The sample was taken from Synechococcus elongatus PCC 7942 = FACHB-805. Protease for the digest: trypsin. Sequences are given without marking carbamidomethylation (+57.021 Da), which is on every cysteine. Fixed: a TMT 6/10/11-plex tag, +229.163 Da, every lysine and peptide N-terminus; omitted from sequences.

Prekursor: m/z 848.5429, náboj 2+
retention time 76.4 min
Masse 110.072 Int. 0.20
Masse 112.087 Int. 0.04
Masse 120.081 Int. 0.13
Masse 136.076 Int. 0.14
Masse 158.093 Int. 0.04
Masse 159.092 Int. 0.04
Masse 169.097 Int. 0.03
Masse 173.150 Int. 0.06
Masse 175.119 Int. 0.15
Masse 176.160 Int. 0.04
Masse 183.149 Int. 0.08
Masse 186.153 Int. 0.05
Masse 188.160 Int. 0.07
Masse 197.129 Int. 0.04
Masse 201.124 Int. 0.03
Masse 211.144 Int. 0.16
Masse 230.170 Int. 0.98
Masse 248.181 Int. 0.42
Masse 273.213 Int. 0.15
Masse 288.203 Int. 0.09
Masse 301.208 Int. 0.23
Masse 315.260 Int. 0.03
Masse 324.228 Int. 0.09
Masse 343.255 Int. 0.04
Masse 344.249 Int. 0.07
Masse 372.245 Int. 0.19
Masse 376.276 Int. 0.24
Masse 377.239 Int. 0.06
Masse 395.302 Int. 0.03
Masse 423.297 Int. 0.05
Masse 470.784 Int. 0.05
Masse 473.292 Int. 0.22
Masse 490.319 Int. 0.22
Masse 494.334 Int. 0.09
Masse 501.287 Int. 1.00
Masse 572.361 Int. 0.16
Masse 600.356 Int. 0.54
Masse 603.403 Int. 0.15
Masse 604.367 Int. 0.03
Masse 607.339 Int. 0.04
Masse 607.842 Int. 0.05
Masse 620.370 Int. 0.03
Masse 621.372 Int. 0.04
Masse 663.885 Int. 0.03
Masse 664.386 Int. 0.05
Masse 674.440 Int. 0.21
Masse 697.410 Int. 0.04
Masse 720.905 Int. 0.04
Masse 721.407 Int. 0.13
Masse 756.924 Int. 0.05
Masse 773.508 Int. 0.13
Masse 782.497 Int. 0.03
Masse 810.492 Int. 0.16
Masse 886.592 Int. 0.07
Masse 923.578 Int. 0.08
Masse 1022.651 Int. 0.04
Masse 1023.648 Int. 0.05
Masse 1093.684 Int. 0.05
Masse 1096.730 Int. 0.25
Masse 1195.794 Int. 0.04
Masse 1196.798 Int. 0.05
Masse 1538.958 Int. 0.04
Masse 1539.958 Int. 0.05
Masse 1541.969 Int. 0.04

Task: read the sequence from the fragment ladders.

Precursor m/z = 848.5429, charge = 2+, neutral mass = 1695.071 Da.

The y series goes from the C-terminus, and its starting value is water plus a proton (19.018):
y1 376.276: +357.258 = K(+229.16)
y2 490.319: +114.043 = N
y3 603.403: +113.084 = L/I
y4 674.440: +71.037 = A
y5 773.508: +99.068 = V
y6 886.592: +113.084 = L/I
y8 1096.730: +210.138 = a gap consistent with L/I + P
y9 1195.794: +99.064 = V
From the final y ion to the whole peptide (MH+): 500.28 = a gap consistent with D + R, after taking off the terminal +229.16

b ions read from the N-terminal end; the starting point is a proton (1.007):
b1 301.208: +300.201 = A with the terminal +229.16
b2 372.245: +71.037 = A
b3 501.287: +129.042 = E
b4 600.356: +99.069 = V
b5 697.410: +97.054 = P
b6 810.492: +113.082 = L/I
b7 923.578: +113.086 = L/I
b8 1022.651: +99.073 = V
b9 1093.684: +71.033 = A
From the last b ion to the whole peptide (MH+, less water): 584.38 = residues left unassigned

So the match is AAEVPLIVAINK, and its mass works out to 1695.070 Da. The masses do not tell L from I, so that choice is not read from the ladders.

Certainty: very high, 99%
Assignments: y(1) at 376.276, y(2) at 490.319, y(3) at 603.403, y(4) at 674.440, y(5) at 773.508, y(6) at 886.592, y(8) at 1096.730, y(9) at 1195.794, b(1) at 301.208, b(2) at 372.245, b(3) at 501.287, b(4) at 600.356, b(5) at 697.410, b(6) at 810.492, b(7) at 923.578, b(8) at 1022.651, b(9) at 1093.684, a(1) at 273.213, a(2) at 344.249, a(3) at 473.292, a(4) at 572.361, a(6) at 782.497, int. PL-28 at 183.149, int. VP at 197.129, int. PL at 211.144, int. PLI at 324.228, int. VPLI at 423.297, int. PLIVA at 494.334, whole tag at 230.170, b(8)+i at 1023.648, y(9)+i at 1196.798